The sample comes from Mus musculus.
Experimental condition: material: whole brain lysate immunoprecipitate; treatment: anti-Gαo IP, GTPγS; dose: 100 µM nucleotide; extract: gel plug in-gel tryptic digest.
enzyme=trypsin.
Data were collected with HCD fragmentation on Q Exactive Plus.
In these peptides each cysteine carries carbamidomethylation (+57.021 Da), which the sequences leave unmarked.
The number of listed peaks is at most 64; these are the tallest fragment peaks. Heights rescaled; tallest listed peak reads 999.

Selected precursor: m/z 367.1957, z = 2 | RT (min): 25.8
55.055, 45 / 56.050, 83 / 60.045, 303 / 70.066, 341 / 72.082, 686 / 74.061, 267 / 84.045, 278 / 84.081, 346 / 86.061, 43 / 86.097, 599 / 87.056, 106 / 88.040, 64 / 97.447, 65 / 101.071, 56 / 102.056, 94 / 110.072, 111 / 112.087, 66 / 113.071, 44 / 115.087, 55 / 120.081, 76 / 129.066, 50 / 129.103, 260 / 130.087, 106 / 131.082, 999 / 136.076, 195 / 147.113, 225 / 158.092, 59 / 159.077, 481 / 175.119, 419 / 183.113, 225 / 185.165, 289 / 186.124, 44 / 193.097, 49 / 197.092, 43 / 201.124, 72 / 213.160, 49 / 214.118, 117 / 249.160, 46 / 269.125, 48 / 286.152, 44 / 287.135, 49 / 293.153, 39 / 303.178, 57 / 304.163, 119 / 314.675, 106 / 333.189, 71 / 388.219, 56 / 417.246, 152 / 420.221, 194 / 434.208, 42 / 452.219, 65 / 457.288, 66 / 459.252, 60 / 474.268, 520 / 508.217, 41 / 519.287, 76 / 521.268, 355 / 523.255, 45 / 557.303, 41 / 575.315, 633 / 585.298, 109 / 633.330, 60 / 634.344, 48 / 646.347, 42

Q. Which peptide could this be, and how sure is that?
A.
#1 SATGLER: near certain

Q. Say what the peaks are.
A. {"a1": 60.045, "immonium T": 74.061, "immonium E-H2O": 84.045, "immonium L/I": 86.097, "immonium E": 102.056, "immonium R-NH3": 112.087, "a2": 131.082, "y1-NH3": 158.092, "b2": 159.077, "y1": 175.119, "y2-H2O": 286.152, "y2-NH3": 287.135, "y2": 304.163, "y6-H2O^2": 314.675, "y3": 417.246, "y4": 474.268, "y5-H2O": 557.303, "y5": 575.315, "y6": 646.347}

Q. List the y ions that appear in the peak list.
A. y1, y2, y3, y4, y5 and y6.